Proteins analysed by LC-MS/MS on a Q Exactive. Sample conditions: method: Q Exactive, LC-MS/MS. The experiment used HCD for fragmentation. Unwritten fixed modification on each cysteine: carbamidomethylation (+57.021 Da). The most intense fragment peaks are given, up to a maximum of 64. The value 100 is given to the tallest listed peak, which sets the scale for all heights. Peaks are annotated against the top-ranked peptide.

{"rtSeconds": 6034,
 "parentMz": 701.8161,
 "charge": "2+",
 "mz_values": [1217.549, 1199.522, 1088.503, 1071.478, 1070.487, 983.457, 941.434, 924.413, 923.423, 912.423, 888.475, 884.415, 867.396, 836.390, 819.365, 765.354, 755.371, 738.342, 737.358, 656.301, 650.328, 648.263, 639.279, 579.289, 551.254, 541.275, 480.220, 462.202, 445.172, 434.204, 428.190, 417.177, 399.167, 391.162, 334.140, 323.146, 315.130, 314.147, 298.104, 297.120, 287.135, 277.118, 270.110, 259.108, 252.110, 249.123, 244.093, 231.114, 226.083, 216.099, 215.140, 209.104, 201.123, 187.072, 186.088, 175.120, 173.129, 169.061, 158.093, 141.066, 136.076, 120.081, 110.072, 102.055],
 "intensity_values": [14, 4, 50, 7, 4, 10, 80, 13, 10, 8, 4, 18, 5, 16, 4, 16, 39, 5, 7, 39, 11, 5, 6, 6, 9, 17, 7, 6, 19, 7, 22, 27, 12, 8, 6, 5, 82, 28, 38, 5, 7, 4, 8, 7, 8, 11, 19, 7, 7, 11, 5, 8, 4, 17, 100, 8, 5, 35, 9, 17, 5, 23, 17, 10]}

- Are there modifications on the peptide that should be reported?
  No reportable modification.

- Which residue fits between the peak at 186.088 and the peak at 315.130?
  Observed difference: 129.042. Matching residue: glutamate (E). Residue mass: 129.043.

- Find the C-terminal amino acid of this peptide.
  Serine [S].

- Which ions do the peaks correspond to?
  314.147 y3+ +HAS; 428.190 y4+ +N; 541.275 y5+ +L; 656.301 y6+ +D; 755.371 y7+ +V; 884.415 y8+ +E; 941.434 y9+ +G; 1088.503 y10+ +F; 1217.549 y11+ +E; 186.088 b2+ +AN; 315.130 b3+ +E; 462.202 b4+ +F; 648.263 b6+ +GE; 639.279 y6-NH3+; 737.358 y7-H2O+; 738.342 y7-NH3+; 923.423 y9-H2O+; 924.413 y9-NH3+; 1070.487 y10-H2O+; 169.061 b2-NH3+; 297.120 b3-H2O+; 298.104 b3-NH3+; 445.172 b4-NH3+; 1071.478 b10-H2O+; 158.093 a2+; 287.135 a3+; 434.204 a4+; 187.072 int(GE); 209.104 int(HA); 216.099 int(NE-CO); 226.083 int(NE-H2O); 244.093 int(NE); 249.123 int(EF-CO); 252.110 int(NH); 259.108 int(EF-H2O); 277.118 int(EF); 323.146 int(NHA); 334.140 int(EFG); 391.162 int(NEF); 480.220 int(DLNH); 102.055 Imm-E; 110.072 Imm-H; 120.081 Imm-F

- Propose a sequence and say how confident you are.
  {"ANEFGEVDLNHAS": "99%"}

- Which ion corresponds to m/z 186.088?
  m/z 186.088: b2+, the first 2 residues (AN), charge 1+.

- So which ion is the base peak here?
  mz=186.088; ion=b2+; description=the first 2 residues (AN), charge 1+

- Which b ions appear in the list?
  b2, b3, b4 and b6.

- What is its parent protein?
  Bile acid-CoA:amino acid N-acyltransferase (BAAT, Q14032), residues 52 to 64.